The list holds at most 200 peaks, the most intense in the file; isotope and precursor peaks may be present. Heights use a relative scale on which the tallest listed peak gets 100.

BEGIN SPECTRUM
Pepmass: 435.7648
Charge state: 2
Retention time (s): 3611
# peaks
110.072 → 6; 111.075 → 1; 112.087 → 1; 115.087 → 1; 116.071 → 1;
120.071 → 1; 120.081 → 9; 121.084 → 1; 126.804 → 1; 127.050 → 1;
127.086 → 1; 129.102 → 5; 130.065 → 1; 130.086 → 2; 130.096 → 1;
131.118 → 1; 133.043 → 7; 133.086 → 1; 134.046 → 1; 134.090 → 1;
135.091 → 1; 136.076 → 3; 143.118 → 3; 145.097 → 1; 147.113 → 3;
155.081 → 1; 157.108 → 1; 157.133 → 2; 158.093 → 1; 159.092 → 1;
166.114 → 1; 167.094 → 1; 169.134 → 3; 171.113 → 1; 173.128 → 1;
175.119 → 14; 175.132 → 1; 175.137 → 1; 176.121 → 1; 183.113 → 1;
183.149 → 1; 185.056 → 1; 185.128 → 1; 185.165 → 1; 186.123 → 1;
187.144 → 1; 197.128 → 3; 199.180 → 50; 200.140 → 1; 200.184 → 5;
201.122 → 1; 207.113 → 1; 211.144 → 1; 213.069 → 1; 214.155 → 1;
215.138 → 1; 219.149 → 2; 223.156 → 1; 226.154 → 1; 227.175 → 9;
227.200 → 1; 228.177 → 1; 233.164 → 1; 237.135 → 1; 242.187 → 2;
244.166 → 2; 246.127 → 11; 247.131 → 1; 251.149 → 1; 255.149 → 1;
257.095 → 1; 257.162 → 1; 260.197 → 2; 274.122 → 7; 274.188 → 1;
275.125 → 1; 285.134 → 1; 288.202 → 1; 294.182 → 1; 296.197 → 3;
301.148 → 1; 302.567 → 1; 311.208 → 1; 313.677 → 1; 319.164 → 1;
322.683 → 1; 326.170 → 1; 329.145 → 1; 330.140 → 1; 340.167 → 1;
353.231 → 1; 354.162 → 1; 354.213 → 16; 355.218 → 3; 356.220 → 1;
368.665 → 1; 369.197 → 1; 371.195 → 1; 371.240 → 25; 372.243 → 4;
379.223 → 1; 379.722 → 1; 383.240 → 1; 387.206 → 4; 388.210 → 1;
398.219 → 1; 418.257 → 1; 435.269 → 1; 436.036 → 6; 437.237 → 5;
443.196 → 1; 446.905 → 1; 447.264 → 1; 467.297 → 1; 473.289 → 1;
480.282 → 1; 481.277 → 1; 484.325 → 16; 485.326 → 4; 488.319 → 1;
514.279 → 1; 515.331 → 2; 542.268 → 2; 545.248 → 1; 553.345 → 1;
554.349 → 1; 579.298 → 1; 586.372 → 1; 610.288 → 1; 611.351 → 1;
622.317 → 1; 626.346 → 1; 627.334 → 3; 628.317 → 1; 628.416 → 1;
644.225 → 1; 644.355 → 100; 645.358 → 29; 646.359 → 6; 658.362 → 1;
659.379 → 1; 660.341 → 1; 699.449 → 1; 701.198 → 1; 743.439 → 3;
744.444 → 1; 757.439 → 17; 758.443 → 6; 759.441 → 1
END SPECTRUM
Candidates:
  IIC(cam)IPVR | firm
Mods: carbamidomethylation on C3
Molecular formula: C39H71N11O9S
Precursor error: -0.7 ppm
Share of listed intensity explained: 75%
Bonds covered: 6 of 6
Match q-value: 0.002
From protein: Transferrin-like domain-containing protein (GEV33_008718, A0A8J6LC27)
What each peak is: 175.119 y1 +R, 274.188 y2 +V, 371.240 y3 +P, 484.325 y4 +I, 644.355 y5 +C(cam), 322.683 y5(2+), 757.439 y6 +I, 379.223 y6(2+), 227.175 b2 +II, 387.206 b3 +C(cam), 157.108 y1-18, 158.093 y1-17, 257.162 y2-17, 353.231 y3-18, 354.213 y3-17, 467.297 y4-17, 627.334 y5-17, 369.197 b3-18, 199.180 a2, 169.134 PV-28 internal, 183.149 IP-28 internal, 197.128 PV internal, 211.144 IP internal, 246.127 IC(cam)-28 internal, 274.122 IC(cam) internal, 112.087 imm. R-17, 133.043 imm. C(cam), 134.046 imm. C(cam) M+1, 176.121 y1 M+1, 200.184 a2 M+1, 228.177 b2 M+1, 247.131 IC(cam)-28 internal M+1, 275.125 IC(cam) internal M+1, 355.218 y3-17 M+1, 356.220 y3-17 M+2, 372.243 y3 M+1, 379.722 y6(2+) M+1, 388.210 b3 M+1, 485.326 y4 M+1, 645.358 y5 M+1, 646.359 y5 M+2, 758.443 y6 M+1, 759.441 y6 M+2

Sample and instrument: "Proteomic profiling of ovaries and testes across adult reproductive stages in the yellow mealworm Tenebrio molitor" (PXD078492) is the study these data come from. Organism(s): Tenebrio molitor. Gonad proteins digested to peptides; EASY-nLC 1200 with C18 trap and 15 cm analytical column, 120-min gradient, Q Exactive HF, data-dependent acquisition. The sample: material: ovary; time: 1 days post-eclosion. Enzymatic digestion was performed using trypsin. Mass spectrometer: Q Exactive HF. Fragmentation method: HCD.